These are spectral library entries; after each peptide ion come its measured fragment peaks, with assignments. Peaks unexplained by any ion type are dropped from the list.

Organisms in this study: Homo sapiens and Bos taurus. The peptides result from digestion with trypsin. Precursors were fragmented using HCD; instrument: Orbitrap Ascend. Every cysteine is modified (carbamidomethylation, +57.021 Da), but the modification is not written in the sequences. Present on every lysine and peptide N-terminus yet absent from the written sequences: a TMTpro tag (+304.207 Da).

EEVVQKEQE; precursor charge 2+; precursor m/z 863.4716
- 305.211=22 <cleaved tag>
- 434.256=42 <b1>
- 563.291=46 <b2>
- 634.374=14 <a3>
- 661.397=57 <b6^2>
- 662.355=57 <b3>
- 725.921=76 <b7^2>
- 761.432=62 <b4>
- 789.946=100 <b8^2>
- 837.459=49 <y4>
- 854.467=52 <prec-H2O^2>
- 854.958=95 <prec-NH3^2>
- 889.485=40 <b5>
- 965.500=45 <y5>
- 1064.584=43 <y6>
- 1163.641=16 <y7>
- 1292.692=32 <y8>
Probability: 99%

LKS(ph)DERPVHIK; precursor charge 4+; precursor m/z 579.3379
- 305.212=6 <cleaved tag>
- 351.232=2 <y3^2>
- 418.294=3 <b1>
- 451.317=11 <y1>
- 460.311=3 <b3-H3PO4^2>
- 517.824=13 <b4-H3PO4^2>
- 527.338=3 <y6^2>
- 554.842=69 <prec-H3PO4^4>
- 555.094=100 <prec-H3PO4^4 M+1>
- 564.400=4 <y2>
- 566.812=9 <b4^2>
- 574.838=2 <prec-H2O^4>
- 582.858=3 <y7-H2O^2>
- 583.353=2 <y7-NH3^2>
- 591.863=25 <y7^2>
- 701.455=3 <y3>
- 897.577=5 <y5>
Probability: 99%

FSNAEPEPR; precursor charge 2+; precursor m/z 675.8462
- 158.091=6 <y1-NH3>
- 175.118=24 <y1>
- 255.145=21 <y2-NH3>
- 272.171=100 <y2>
- 305.212=11 <cleaved tag>
- 452.274=11 <b1>
- 498.264=52 <y4>
- 653.352=13 <b3>
- 666.845=7 <prec-H2O^2>
- 667.342=14 <prec-NH3^2>
- 724.384=10 <b4>
- 853.433=57 <b5>
- 899.422=12 <y8>
- 1079.522=42 <b7>
Probability: 99%

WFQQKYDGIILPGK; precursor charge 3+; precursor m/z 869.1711
- 451.321=23 <y1>
- 491.291=8 <b1>
- 605.387=100 <y3>
- 663.890=8 <b5^2>
- 718.479=28 <y4>
- 745.426=6 <b6^2>
- 766.417=6 <b3>
- 802.925=37 <b7^2>
- 863.486=8 <prec-NH3^3>
- 887.986=34 <b9^2>
- 944.530=42 <b10^2>
- 1001.067=53 <b11^2>
Probability: 99%

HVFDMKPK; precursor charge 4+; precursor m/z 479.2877
- 221.639=40 <b1^2>
- 271.172=11 <b2^2>
- 274.689=18 <y2^2>
- 305.212=38 <cleaved tag>
- 402.216=35 <b4^2>
- 414.276=17 <a1>
- 442.269=100 <b1>
- 451.319=24 <y1>
- 456.260=9 <b6^3>
- 490.832=13 <y3^2>
- 541.336=16 <b2>
- 548.368=56 <y2>
- 556.355=17 <y4^2>
- 613.868=16 <y5^2>
- 679.372=8 <int. DMK>
- 687.410=13 <y6^2>
- 803.433=9 <b4>
- 826.437=8 <int. FDMK>
Probability: 99%

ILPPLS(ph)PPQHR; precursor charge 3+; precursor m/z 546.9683
- 175.118=6 <y1>
- 269.147=4 <y4^2>
- 305.213=7 <cleaved tag>
- 317.672=13 <y5^2>
- 352.183=15 <y6-H3PO4^2>
- 390.299=7 <a1>
- 418.294=51 <b1>
- 457.250=4 <y8-H3PO4^2>
- 505.776=23 <y9-H3PO4^2>
- 514.310=9 <prec-H3PO4^3>
- 514.648=11 <prec-H3PO4^3 M+1>
- 531.378=100 <b2>
- 537.284=16 <y4>
- 554.766=3 <y9^2>
- 634.337=21 <y5>
- 703.357=6 <y6-H3PO4>
- 816.437=14 <y7-H3PO4>
- 907.583=6 <b6-H3PO4>
- 913.493=48 <y8-H3PO4>
- 1010.545=7 <y9-H3PO4>
Probability: 99%